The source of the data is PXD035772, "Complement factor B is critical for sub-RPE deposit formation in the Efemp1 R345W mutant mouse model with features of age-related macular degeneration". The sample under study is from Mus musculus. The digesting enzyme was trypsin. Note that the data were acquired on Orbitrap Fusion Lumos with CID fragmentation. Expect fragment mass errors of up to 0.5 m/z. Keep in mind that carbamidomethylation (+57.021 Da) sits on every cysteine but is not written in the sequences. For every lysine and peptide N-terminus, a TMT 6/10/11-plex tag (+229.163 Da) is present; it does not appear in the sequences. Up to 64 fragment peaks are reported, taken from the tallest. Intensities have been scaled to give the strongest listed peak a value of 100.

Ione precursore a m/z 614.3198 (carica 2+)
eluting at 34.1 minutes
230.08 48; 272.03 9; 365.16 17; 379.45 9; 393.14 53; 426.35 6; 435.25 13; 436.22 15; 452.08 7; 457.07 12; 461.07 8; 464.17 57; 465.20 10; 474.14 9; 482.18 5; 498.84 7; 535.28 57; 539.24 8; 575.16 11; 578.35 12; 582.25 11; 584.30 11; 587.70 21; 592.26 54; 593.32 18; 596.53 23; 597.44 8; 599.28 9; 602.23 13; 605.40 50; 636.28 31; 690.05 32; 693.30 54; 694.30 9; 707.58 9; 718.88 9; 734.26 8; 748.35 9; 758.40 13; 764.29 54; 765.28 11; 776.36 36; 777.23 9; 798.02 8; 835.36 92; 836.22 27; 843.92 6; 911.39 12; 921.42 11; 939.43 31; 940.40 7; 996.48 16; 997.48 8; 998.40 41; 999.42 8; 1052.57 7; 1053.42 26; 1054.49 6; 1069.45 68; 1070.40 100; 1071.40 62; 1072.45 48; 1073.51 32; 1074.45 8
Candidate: YAAGPSYGGR
Probability: 99%
Chemical formula: C52[13C]4H83N14[15N]O16; Backbone bonds with an ion: 9 of 9; From protein: Lipoma-preferred partner homolog (Lpp, Q8BFW7); Precursor neutral mass: 1226.625 Da; Cleavage: one end was not made by the enzyme; Order not fixed by the main ion series: none
Assignments: y3-NH3 at 272.03 | a1 at 365.16 | b1 at 393.14 | a2 at 436.22 | y4 at 452.08 | b2 at 464.17 | b2 M+1 at 465.20 | b3 at 535.28 | y5 at 539.24 | b4 at 592.26 | b4 M+1 at 593.32 | parent-H2O^2+ at 605.40 | y6 at 636.28 | y7 at 693.30 | y7 M+1 at 694.30 | a6 at 748.35 | b6-H2O at 758.40 | y8 at 764.29 | y8 M+1 at 765.28 | b6 at 776.36 | b6 M+1 at 777.23 | y9 at 835.36 | y9 M+1 at 836.22 | a7 at 911.39 | b7-H2O at 921.42 | b7 at 939.43 | b7 M+1 at 940.40 | b8 at 996.48 | b8 M+1 at 997.48 | b9 at 1053.42 | b9 M+1 at 1054.49